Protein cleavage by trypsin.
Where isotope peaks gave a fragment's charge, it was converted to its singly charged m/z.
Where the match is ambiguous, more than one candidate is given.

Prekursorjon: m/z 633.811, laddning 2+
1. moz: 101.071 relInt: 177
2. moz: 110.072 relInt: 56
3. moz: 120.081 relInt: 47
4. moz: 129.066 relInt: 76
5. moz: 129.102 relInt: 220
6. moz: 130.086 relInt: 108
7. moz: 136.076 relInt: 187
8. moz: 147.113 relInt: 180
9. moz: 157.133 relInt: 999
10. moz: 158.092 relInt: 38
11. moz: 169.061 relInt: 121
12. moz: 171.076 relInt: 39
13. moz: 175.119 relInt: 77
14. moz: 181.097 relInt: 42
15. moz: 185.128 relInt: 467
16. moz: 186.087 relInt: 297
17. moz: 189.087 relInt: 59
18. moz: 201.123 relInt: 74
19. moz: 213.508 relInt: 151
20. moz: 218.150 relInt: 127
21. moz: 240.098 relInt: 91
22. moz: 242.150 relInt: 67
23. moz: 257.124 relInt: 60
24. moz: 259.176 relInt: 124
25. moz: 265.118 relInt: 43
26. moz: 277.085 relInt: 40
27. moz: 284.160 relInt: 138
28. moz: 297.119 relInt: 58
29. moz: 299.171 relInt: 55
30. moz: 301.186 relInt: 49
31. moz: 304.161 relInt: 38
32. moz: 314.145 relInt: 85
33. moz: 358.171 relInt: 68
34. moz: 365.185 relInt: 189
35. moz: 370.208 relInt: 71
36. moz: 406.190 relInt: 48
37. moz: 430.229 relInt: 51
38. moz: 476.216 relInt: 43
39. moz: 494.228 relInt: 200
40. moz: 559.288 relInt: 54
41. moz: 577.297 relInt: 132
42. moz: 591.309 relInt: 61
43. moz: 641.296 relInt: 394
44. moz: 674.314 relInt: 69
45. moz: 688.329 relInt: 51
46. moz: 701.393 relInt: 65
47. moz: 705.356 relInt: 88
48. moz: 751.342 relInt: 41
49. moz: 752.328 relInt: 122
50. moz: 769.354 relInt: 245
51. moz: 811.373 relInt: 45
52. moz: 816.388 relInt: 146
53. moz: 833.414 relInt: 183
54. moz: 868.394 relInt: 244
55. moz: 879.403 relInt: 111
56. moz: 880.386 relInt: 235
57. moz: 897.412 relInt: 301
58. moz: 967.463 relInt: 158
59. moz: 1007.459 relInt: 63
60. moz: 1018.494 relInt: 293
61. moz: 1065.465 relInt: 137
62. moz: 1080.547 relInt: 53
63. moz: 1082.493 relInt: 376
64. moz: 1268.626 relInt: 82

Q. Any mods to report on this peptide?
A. Yes, oxidation on M9.

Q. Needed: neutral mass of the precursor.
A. 1265.607 Da, where the mass equals 2 times (m/z − 1.00728).

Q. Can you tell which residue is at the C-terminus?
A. Lysine, i.e. K.

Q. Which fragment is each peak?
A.
147.113,y(1) +K
218.150,y(2) +A
365.185,y(3) +M(+15.99)
494.228,y(4) +E
641.296,y(5) +F
769.354,y(6) +Q
897.412,y(7) +Q
1082.493,y(9) +GQ
185.128,b(2) +AL
242.150,b(3) +G
370.208,b(4) +Q
129.102,y(1)-H2O
130.086,y(1)-NH3
201.123,y(2)-NH3
301.186,y(3)-CH4SO
430.229,y(4)-CH4SO
476.216,y(4)-H2O
577.297,y(5)-CH4SO
705.356,y(6)-CH4SO
751.342,y(6)-H2O
752.328,y(6)-NH3
833.414,y(7)-CH4SO
879.403,y(7)-H2O
880.386,y(7)-NH3
1007.459,y(8)-H2O
1018.494,y(9)-CH4SO
1065.465,y(9)-NH3
157.133,a(2)
158.092,internal GQ-CO
186.087,internal GQ
257.124,internal QQ
277.085,internal EM(+15.99)
299.171,internal LGQ
314.145,internal GQQ
101.071,immonium Q
120.081,immonium F

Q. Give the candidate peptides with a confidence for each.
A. ALGQQQFEM(+15.99)AK
Assignment confidence: 99%

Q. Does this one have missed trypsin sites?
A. Count: 0.

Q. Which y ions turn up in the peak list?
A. y1, y2, y3, y4, y5, y6, y7 and y9.

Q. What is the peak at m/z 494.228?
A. mz=494.228; ion=y(4); description=the last 4 residues (EMAK), charge 1+